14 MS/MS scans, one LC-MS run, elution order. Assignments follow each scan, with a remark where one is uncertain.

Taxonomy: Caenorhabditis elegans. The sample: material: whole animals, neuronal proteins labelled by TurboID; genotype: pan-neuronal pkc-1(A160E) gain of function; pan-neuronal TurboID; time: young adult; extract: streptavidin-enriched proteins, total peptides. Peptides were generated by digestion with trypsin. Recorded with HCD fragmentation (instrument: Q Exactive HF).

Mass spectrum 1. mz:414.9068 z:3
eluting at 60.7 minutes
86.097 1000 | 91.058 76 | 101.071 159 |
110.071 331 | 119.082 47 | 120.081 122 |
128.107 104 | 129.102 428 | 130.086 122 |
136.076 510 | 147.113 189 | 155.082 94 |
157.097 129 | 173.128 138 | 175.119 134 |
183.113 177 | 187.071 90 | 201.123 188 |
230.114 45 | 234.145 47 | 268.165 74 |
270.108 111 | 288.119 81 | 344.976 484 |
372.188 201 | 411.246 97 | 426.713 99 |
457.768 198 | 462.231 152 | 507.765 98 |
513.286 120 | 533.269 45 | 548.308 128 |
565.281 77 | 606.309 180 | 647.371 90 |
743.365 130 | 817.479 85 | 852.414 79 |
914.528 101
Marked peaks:
- y1, 175.12
- y3, 411.25
- y4, 548.31
- y5, 647.37
- y7, 817.48
- y8, 914.53
- y8^2, 457.77
- b2, 201.12
- y9-NH3^2, 513.29
- b2-H2O, 183.11
- a2, 173.13
- int PG, 155.08
- int TQ, 230.11
- int PGL, 268.17
- L/I immonium, 86.10
- Q immonium, 101.07
- H immonium, 110.07
Sequences that fit:
#1 VTQPGLVHHVR (confidence 0.99)
Calculated mass: 1241.6993 Da; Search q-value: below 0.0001; Protein match: Peptidase M16 N-terminal domain-containing protein (ucr-2.3, Q9TZ33)

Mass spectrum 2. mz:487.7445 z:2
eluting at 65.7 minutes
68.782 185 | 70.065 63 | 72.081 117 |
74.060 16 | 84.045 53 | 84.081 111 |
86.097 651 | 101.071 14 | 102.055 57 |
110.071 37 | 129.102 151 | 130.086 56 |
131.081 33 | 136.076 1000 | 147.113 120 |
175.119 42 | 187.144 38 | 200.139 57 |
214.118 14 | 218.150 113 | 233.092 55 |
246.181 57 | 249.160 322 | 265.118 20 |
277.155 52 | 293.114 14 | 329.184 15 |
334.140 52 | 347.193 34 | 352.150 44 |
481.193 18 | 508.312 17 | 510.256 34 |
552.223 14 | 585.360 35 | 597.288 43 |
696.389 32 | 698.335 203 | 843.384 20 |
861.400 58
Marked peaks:
- y1, 147.11
- y2, 218.15
- y3, 347.19
- y4, 510.26
- y5, 597.29
- y6, 698.34
- y7, 861.40
- b2, 277.16
- y1-H2O, 129.10
- y1-NH3, 130.09
- y2-H2O, 200.14
- y3-H2O, 329.18
- y7-H2O, 843.38
- a2, 249.16
- int YT, 265.12
- int YE, 293.11
- int YTS-H2O, 334.14
- int YTS, 352.15
- int TSYE, 481.19
- T immonium, 74.06
- E-H2O immonium, 84.05
- K-NH3 immonium, 84.08
- L/I immonium, 86.10
- E immonium, 102.06
- Y immonium, 136.08
Sequences that fit:
#1 LYTSYEAK (confidence 0.99)
Calculated mass: 973.4757 Da; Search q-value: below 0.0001; Protein match: Clustered mitochondria protein homolog (clu-1, P34466)

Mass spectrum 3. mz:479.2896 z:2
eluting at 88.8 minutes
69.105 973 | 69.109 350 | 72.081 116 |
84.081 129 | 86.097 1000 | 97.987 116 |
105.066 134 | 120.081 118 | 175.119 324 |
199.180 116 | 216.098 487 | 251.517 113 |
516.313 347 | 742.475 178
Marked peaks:
- y1, 175.12
- y4, 516.31
- y6, 742.48
- b2, 216.10
- L/I immonium, 86.10
Sequences that fit:
#1 SQLIIIDR (confidence 0.90)
Calculated mass: 956.5655 Da; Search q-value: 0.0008; Protein match: Acetylcholine regulator unc-18 (unc-18, P34815)

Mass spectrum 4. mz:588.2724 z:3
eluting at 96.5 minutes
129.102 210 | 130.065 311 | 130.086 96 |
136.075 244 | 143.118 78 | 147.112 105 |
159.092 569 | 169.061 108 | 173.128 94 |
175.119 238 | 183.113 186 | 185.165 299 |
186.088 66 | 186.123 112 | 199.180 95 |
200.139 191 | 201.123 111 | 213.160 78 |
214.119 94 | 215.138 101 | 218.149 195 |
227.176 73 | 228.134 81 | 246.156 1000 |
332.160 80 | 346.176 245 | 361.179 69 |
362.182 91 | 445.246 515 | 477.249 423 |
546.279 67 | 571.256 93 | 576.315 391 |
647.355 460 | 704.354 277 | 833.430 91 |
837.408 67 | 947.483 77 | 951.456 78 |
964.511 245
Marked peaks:
- y1, 147.11
- y2, 218.15
- y5, 477.25
- y6, 576.32
- y7, 647.36
- y8, 833.43
- y9, 947.48
- b2, 186.09
- y1-H2O, 129.10
- y1-NH3, 130.09
- y2-H2O, 200.14
- y2-NH3, 201.12
- y3-NH3, 332.16
- b2-NH3, 169.06
- int AVG, 228.13
- W immonium, 159.09
Sequences that fit:
#1 GQNC(cam)EQVNWAVGAMAK (confidence 0.99)
Calculated mass: 1761.7927 Da; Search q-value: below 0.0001; Protein match: Myosin-4 (unc-54, P02566)

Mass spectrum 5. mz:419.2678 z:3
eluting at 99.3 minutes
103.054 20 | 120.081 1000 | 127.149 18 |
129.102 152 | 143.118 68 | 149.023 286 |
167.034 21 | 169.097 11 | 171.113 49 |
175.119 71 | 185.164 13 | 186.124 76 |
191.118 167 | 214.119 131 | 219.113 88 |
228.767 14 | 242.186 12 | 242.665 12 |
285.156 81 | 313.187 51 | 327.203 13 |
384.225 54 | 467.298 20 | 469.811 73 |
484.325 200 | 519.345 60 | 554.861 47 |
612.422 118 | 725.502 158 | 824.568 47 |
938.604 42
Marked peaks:
- y1, 175.12
- y4, 484.33
- y4^2, 242.67
- y5, 612.42
- y6, 725.50
- y7, 824.57
- y8, 938.60
- y8^2, 469.81
- y9^2, 519.35
- y10^2, 554.86
- b2, 219.11
- y4-NH3, 467.30
- a2, 191.12
- int AV-CO, 143.12
- int AV, 171.11
- int VN-CO, 186.12
- int VN, 214.12
- int IK, 242.19
- int AVN, 285.16
- int VNV, 313.19
- int NVI, 327.20
- int AVNV, 384.23
- F immonium, 120.08
Sequences that fit:
#1 FAVNVIKPLVR (confidence 0.99)
Calculated mass: 1254.7812 Da; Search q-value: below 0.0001; Protein match: Short/branched chain specific acyl-CoA dehydrogenase, mitochondrial (acdh-3, O44549)

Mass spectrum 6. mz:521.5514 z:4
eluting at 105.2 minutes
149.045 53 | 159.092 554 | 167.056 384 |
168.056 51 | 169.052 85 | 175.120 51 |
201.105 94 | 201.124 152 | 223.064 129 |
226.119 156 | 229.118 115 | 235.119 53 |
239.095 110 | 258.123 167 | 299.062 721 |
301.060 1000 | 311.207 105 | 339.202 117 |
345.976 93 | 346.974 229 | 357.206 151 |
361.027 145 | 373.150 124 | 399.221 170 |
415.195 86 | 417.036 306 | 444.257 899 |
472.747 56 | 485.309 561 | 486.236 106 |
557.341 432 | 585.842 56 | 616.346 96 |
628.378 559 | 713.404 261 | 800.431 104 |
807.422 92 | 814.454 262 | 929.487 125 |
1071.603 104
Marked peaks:
- y5, 485.31
- y6, 616.35
- y7, 713.40
- y7^2, 357.21
- y8, 800.43
- b10, 1071.60
- b11^2, 585.84
Sequences that fit:
#1 EKAKVDLSTVVLSPMPGAIK (confidence 0.90)
Calculated mass: 2082.1759 Da; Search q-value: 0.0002; Protein match: Propionyl-CoA carboxylase alpha chain, mitochondrial (pcca-1, Q19842)
Looks chimeric with: LDWALPTAR (2+), giving y1 175.12, b2 229.12, b3 415.20, y4 444.26, b4 486.24, y5 557.34, y6 628.38, y7 814.45, y8 929.49

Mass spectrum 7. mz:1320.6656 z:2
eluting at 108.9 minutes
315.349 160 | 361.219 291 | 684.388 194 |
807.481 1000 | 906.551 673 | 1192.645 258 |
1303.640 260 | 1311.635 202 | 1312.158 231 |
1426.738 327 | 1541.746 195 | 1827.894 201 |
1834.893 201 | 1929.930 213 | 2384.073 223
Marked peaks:
- y3, 361.22
- y7, 807.48
- y8, 906.55
- y11, 1192.65
- y13, 1426.74
- y17, 1827.89
Sequences that fit:
#1 FTVNLHTNTADFSGNDVPLHVSVR (confidence 0.90)
Calculated mass: 2639.3092 Da; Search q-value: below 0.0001; Protein match: 32 kDa GBP (lec-2, Q20684)

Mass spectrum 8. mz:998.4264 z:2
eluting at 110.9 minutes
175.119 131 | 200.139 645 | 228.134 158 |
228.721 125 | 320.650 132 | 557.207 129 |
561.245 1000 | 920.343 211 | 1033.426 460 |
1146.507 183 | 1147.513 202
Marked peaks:
- y1, 175.12
- y4, 561.25
- y7, 920.34
- y8, 1033.43
- y9, 1146.51
- b5-H2O, 557.21
- y9 isotope, 1147.51
Sequences that fit:
#1 EIGDC(cam)FQLIDEDPEC(cam)R (confidence 0.90)
Calculated mass: 1994.8350 Da; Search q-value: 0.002; Protein match: Delta(3,5)-Delta(2,4)-dienoyl-CoA isomerase, mitochondrial (CELE_F58A6.1, Q20959)

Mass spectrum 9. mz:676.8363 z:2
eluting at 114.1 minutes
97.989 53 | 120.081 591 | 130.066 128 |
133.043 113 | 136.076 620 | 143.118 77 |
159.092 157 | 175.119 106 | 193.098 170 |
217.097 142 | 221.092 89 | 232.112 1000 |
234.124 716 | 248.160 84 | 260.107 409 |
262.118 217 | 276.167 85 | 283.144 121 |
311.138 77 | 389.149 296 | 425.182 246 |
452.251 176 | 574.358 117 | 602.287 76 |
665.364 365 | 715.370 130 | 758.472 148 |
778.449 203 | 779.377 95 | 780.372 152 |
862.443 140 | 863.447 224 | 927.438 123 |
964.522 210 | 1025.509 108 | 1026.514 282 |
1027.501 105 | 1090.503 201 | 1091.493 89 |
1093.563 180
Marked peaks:
- y2, 248.16
- y4, 452.25
- y7, 665.36
- y8, 778.45
- y9, 964.52
- y10, 1093.56
- b2, 260.11
- b3, 389.15
- a1, 133.04
- a2, 232.11
- F immonium, 120.08
- W immonium, 159.09
Sequences that fit:
#1 C(cam)VEWLGGVGFTK (confidence 0.99)
Calculated mass: 1351.6595 Da; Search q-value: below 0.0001; Protein match: Short/branched chain specific acyl-CoA dehydrogenase, mitochondrial (acdh-3, O44549)

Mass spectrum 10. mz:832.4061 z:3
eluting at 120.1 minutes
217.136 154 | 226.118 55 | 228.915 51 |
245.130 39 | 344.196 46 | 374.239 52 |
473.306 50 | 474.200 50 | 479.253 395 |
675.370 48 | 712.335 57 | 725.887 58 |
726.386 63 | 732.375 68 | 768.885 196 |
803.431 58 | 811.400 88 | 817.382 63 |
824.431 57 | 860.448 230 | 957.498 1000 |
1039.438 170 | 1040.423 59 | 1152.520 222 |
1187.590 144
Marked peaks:
- y4, 374.24
- y5, 473.31
- y7, 675.37
- y8, 732.38
- y9, 803.43
- y10, 860.45
- y11, 957.50
- y11^2, 479.25
- y13, 1187.59
- b2, 245.13
- b4, 474.20
- b7, 817.38
- a2, 217.14
- int PGA, 226.12
- int PFV, 344.20
Sequences that fit:
#1 MIDNPFVASYAVTEPGAGSDVAGVK (confidence 0.90)
Calculated mass: 2494.2050 Da; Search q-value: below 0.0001; Protein match: Medium-chain specific acyl-CoA dehydrogenase, mitochondrial (acdh-7, Q22781)

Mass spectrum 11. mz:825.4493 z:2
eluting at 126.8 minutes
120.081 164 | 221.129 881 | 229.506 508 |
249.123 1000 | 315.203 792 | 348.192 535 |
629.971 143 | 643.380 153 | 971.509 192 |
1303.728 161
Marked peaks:
- y3, 315.20
- y6, 643.38
- y9, 971.51
- b2, 249.12
- b3, 348.19
- a2, 221.13
- F immonium, 120.08
Sequences that fit:
#1 TFVALFNDVTQVPAK (confidence 0.90)
Calculated mass: 1648.8825 Da; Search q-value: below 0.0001; Protein match: Profilin-1 (pfn-1, Q9XW16)

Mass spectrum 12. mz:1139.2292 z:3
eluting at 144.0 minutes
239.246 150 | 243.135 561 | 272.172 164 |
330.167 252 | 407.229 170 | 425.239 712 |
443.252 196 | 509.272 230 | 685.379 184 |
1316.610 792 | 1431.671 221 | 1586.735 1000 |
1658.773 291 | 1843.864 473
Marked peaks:
- y2, 272.17
- y14, 1586.74
- y16, 1843.86
- y23^2, 1316.61
- b2, 243.14
- b4, 443.25
- b6, 685.38
- b4-H2O, 425.24
- int SIE, 330.17
Sequences that fit:
#1 EIISIEVPNTTLFDWAPDGQHFVTC(cam)TTAPR (confidence 0.60)
#2 something unlisted (confidence 0.40)

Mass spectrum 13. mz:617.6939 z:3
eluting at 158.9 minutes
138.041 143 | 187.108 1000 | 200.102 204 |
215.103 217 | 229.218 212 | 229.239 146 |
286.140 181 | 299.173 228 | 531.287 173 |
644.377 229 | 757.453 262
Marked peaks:
- y5, 531.29
- y6, 644.38
- y7, 757.45
- b2, 215.10
- b3, 286.14
- a2, 187.11
- int QA, 200.10
- int AVQ, 299.17
Sequences that fit:
#1 DVAVQAVVAQILLNAAQK (confidence 0.90)
Calculated mass: 1850.0625 Da; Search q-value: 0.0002; Protein match: Peptidase_M16 domain-containing protein (ucr-2.1, G5EDD1)

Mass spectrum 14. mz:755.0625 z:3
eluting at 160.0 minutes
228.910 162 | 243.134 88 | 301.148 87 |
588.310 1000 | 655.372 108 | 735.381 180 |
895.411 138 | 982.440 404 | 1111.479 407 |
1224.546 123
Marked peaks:
- y6, 588.31
- y7, 735.38
- y8, 895.41
- y9, 982.44
- y10, 1111.48
- y11, 1224.55
- b4, 301.15
- b8, 655.37
- int LE, 243.13
Sequences that fit:
#1 ATGAALAVAVTLLESC(cam)FPSTGAR (confidence 0.90)
Calculated mass: 2262.1678 Da; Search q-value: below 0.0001; Protein match: Protein transport protein SEC23 (sec-23, Q9U2Z1)